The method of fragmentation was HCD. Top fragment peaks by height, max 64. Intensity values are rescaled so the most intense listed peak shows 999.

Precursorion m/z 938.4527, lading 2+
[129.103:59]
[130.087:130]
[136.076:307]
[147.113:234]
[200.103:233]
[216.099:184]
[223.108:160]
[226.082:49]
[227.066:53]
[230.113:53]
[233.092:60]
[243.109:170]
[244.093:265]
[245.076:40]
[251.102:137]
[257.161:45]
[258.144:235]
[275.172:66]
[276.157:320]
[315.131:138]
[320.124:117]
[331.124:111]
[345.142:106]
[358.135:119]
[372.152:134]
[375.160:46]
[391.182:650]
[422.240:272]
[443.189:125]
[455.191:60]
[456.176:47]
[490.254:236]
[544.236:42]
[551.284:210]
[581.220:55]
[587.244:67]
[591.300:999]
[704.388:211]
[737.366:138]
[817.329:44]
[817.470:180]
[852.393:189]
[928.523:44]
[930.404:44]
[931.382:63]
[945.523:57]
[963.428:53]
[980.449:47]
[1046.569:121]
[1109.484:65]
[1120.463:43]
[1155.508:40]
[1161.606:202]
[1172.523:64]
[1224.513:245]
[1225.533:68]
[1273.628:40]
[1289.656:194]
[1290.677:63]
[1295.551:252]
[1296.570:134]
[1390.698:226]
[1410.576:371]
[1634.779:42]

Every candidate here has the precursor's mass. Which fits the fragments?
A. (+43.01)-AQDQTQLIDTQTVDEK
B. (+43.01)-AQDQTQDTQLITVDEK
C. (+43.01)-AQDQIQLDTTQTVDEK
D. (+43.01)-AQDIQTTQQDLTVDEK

B fits best.

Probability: 0.99
What each peak is:
- y_5, 591.30
- y_3, 391.18
- y_2, 276.16
- internal-QD, 244.09
- y_4, 490.25
- y_2-H2O, 258.14
- y_1, 147.11
- y_12, 1390.70
- y_6, 704.39
- y_10, 1161.61
- y_11, 1289.66
- internal-QD-CO, 216.10
- y_7, 817.47
- b_2, 243.11
- internal-QDQ, 372.15
- y_1-NH3, 130.09
- y_9, 1046.57
- b_3, 358.14
- internal-DQT, 345.14
- b_5, 587.24
- b_10, 1172.52
- b_8, 931.38
- y_1-H2O, 129.10
- y_8, 945.52
- internal-DE-H2O, 227.07
- internal-QT, 230.11
- b_2-NH3, 226.08
- internal-DE, 245.08
- b_10-NH3, 1155.51